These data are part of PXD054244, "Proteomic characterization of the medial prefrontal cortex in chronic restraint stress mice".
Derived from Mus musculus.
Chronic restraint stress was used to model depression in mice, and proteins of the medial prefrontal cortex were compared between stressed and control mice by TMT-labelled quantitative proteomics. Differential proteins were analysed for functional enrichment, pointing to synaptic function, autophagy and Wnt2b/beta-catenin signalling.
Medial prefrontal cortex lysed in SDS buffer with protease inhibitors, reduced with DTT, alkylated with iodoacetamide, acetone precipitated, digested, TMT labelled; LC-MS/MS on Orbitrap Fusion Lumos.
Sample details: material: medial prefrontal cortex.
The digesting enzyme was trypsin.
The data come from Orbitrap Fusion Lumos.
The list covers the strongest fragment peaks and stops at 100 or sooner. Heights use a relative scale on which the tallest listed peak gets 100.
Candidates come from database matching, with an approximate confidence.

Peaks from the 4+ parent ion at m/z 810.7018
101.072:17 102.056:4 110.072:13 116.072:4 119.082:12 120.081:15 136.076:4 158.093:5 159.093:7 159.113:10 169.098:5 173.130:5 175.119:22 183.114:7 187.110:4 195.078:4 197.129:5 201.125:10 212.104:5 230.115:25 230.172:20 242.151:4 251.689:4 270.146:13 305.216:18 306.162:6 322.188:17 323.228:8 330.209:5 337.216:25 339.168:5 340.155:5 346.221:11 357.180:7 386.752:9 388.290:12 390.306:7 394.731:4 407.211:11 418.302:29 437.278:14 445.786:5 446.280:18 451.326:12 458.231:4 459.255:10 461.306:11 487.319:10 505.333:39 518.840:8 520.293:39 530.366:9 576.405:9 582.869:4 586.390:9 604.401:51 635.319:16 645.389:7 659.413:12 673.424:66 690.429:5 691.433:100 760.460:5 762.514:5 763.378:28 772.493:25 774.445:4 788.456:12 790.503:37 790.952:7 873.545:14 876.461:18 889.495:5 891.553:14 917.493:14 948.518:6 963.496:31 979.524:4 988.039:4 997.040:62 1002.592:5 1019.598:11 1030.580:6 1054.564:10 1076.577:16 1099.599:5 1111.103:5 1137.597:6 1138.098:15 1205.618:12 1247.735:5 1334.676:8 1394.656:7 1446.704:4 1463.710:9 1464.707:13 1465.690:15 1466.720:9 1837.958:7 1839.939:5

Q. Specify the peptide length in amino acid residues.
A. It contains 23 residues.

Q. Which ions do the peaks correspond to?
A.
y1	175.119
y2	306.162
y3	407.211
y4	520.293
y5	635.319
y6	763.378
y7	876.461
y8	963.496
y9	1076.577
y10	1205.618
y11	1334.676
y12	1463.710
y13++	948.518
y14++	997.040
y15++	1054.564
y16++	1111.103
b1	418.302
b2	505.333
b3	604.401
b4	691.433
b5	790.503
b6	891.553
b7	1019.598
b9	1247.735
y1-NH3	158.093
y12-NH3	1446.704
y14-H2O++	988.039
b2-H2O	487.319
b3-H2O	586.390
b4-H2O	673.424
b5-H2O	772.493
b6-H2O	873.545
b7-NH3	1002.592
a1	390.306
a3	576.405
internal-SV-CO	159.113
internal-SV-H2O	169.098
internal-VT-CO	173.130
internal-VT-H2O	183.114
internal-SV	187.110
internal-VT	201.125
internal-TQ-H2O	212.104
internal-TQ	230.115
internal-QL	242.151
internal-QLD	357.180
internal-PK[+304.2071]	530.366
internal-DPK[+304.2071]	645.389
internal-PK[+304.2071]EEE	917.493
internal-PK[+304.2071]EEEL	1030.580
imm. Q	101.072
imm. E	102.056
tag ion	305.216
y12 isotope	1464.707

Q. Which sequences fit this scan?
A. [+304.2071]-LSVSVTQLDPK[+304.2071]EEELSLQDITMR
Confidence: 0.99